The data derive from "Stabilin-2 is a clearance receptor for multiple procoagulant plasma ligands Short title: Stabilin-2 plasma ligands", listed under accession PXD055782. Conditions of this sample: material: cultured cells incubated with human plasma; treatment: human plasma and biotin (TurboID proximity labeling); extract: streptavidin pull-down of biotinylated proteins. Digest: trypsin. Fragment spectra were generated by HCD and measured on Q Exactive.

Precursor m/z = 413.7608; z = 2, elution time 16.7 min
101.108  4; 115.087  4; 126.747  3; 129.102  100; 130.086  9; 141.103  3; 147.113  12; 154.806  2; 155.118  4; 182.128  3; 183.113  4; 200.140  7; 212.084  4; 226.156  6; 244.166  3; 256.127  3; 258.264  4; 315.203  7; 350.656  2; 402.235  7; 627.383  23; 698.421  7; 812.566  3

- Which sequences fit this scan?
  {"KAPKSPAK": "98%"}

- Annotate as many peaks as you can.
    101.108 a(1)
  129.102 y(1)-H2O
  130.086 y(1)-NH3
  147.113 y(1)
  182.128 b(2)-H2O
  183.113 b(2)-NH3
  200.140 b(2)
  315.203 y(3)
  402.235 y(4)
  627.383 y(6)
  698.421 y(7)

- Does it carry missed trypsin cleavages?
  2 in total, after K1 and K4.

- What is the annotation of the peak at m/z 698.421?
  m/z: 698.421 | Ion: y(7) | Description: the last 7 residues (APKSPAK), charge 1+